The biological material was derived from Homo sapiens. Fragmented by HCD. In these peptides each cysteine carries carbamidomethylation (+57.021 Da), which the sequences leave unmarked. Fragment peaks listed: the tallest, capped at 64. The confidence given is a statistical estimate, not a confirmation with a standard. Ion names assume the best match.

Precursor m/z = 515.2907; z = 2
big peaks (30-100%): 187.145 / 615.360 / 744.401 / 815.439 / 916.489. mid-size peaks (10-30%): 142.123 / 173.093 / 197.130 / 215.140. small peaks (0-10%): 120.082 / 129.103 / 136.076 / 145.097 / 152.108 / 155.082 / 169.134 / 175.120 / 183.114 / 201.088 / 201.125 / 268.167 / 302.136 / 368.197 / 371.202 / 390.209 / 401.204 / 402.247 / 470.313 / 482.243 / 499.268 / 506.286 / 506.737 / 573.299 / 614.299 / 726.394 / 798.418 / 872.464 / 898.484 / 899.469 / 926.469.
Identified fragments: 175.120 = y1 +R; 402.247 = y3 +NL; 615.360 = y5 +VN; 744.401 = y6 +E; 815.439 = y7 +A; 916.489 = y8 +T; 215.140 = b2 +IT; 499.268 = y4-NH3; 726.394 = y6-H2O; 798.418 = y7-NH3; 898.484 = y8-H2O; 899.469 = y8-NH3; 197.130 = b2-H2O; 268.167 = b3-H2O; 187.145 = a2; 506.286 = parent-H2O++; 145.097 = internal TA-CO; 155.082 = internal TA-H2O; 173.093 = internal TA; 201.088 = internal AE; 302.136 = internal TAE; 401.204 = internal TAEV
Peptide candidates: {"ITAEVNNLR": 0.99}
Theoretical neutral mass: 1028.5615 Da; Precursor error: +5.2 ppm; Share of listed intensity explained: 87%; From protein: Villin-like protein (VILL, O15195); Protein positions: 733-741; Precursor neutral mass: 1028.567 Da